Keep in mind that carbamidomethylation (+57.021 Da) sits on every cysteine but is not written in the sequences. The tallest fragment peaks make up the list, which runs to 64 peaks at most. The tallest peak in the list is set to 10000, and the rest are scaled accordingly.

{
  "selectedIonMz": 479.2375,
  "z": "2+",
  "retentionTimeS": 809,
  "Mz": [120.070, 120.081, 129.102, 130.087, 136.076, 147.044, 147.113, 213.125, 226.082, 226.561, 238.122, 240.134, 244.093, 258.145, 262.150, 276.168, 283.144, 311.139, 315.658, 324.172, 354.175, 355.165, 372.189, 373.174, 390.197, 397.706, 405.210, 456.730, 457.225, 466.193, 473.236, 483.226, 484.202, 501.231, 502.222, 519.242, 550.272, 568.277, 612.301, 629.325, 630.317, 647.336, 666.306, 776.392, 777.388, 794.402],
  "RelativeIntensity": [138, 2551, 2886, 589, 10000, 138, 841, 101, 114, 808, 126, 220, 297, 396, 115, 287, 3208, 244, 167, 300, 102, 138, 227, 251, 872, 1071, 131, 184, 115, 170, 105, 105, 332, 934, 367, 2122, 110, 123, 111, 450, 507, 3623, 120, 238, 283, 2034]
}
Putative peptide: YFKENEK
Certainty: 99%
Lower-ranked matches: nothing close
Modifications: none; Chemical formula: C44H64N10O14; Monoisotopic mass: 956.4603 Da; Bonds covered: 5 of 6; Protein's organism: Fervidobacterium changbaicum; Peptide ends: one end was not made by the enzyme; Order not fixed by the main ion series: N5-E6
Peak annotations: 136.076: imm Y | 647.336: y5 | 283.144: a2 | 129.102: y1-H2O | 120.081: imm F | 519.242: y4 | 794.402: y6 | 397.706: y6^2 | 501.231: y4-H2O | 390.197: y3 | 147.113: y1 | 130.087: y1-NH3 | 629.325: y5-H2O | 258.145: y2-H2O | 324.172: y5^2 | 244.093: internal EN | 276.168: internal FK | 373.174: y3-NH3 | 311.139: b2 | 776.392: y6-H2O | 372.189: y3-H2O | 315.658: y5-NH3^2 | 568.277: b4 | 226.082: internal EN-H2O | 550.272: b4-H2O

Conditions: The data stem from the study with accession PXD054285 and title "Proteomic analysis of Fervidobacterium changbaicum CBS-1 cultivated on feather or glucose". Species sampled: Fervidobacterium changbaicum. Experimental condition: strain: CBS-1; genome: CP026721. The protease here was trypsin. Spectra were acquired on Orbitrap Exploris 480.